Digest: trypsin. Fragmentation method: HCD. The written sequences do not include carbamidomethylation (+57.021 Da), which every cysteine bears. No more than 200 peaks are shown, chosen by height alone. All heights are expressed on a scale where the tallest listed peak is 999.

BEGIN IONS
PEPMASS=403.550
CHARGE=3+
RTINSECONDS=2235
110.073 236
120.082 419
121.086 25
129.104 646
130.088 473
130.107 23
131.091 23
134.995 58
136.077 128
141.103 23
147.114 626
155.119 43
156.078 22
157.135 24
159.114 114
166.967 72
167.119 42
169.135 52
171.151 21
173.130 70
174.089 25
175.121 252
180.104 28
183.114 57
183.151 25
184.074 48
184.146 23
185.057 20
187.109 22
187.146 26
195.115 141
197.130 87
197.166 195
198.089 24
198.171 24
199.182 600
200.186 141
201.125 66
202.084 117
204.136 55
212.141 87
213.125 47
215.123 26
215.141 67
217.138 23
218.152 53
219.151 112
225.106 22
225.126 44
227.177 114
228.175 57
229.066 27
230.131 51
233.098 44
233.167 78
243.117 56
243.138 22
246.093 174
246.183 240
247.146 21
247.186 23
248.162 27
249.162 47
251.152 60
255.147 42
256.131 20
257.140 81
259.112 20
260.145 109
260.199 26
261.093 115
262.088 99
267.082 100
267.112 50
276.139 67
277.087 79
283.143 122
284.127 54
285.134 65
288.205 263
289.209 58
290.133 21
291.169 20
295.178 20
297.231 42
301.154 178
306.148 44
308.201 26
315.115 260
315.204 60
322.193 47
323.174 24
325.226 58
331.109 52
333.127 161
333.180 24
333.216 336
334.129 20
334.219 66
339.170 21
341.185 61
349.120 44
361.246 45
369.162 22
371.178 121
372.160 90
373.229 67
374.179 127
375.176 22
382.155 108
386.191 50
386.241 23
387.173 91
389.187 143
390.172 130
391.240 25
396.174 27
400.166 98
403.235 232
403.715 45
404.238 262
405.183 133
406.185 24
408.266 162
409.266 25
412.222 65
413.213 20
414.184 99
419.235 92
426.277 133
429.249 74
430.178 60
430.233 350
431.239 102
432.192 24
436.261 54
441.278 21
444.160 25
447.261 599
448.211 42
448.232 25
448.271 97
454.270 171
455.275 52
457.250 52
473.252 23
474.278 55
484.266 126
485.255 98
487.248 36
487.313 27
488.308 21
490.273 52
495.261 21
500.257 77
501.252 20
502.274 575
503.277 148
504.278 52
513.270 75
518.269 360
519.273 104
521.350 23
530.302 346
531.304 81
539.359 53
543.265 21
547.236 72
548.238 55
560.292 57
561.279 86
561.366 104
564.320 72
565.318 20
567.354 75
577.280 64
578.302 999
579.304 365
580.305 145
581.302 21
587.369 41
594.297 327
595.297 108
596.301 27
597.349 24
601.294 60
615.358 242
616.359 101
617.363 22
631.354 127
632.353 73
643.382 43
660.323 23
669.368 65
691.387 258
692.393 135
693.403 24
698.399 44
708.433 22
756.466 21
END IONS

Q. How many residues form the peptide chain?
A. Residues: 10.

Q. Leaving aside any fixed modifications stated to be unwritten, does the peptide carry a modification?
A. Yes. Present: oxidation on M2.

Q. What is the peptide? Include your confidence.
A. {"KM[+15.9949]ELLMNSVK": "85%", "KMELLM[+15.9949]NSVK": "5%"}
These differ only in where the modification sits.

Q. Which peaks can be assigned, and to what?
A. 129.104 = y1-H2O | 130.088 = y1-NH3 | 130.107 = y1-H2O 13C | 131.091 = y1-NH3 13C | 147.114 = y1 | 212.141 = b2-CH4SO | 246.183 = y2 | 247.186 = y2 13C | 259.112 = b2-NH3 | 276.139 = b2 | 283.143 = int NSV-H2O | 301.154 = int NSV | 315.115 = int MNS-H2O | 315.204 = y3-H2O | 333.127 = int MNS | 333.216 = y3 | 334.129 = int MNS 13C | 334.219 = y3 13C | 341.185 = b3-CH4SO | 372.160 = int M[+15.9949]EL-H2O | 387.173 = b3-H2O | 390.172 = int M[+15.9949]EL | 405.183 = b3 | 406.185 = b3 13C | 429.249 = y4-H2O | 430.233 = y4-NH3 | 431.239 = y4-NH3 13C | 432.192 = int MNSV | 447.261 = y4 | 454.270 = b4-CH4SO | 455.275 = b4-CH4SO 13C | 490.273 = a4 | 500.257 = b4-H2O | 518.269 = b4 | 519.273 = b4 13C | 560.292 = y5-H2O | 561.279 = y5-NH3 | 567.354 = b5-CH4SO | 578.302 = y5 | 579.304 = y5 13C | 580.305 = y5 13C2 | 631.354 = b5 | 632.353 = b5 13C | 691.387 = y6 | 692.393 = y6 13C | 698.399 = b6-CH4SO

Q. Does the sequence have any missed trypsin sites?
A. No cut occurred after K1, so the count is 1.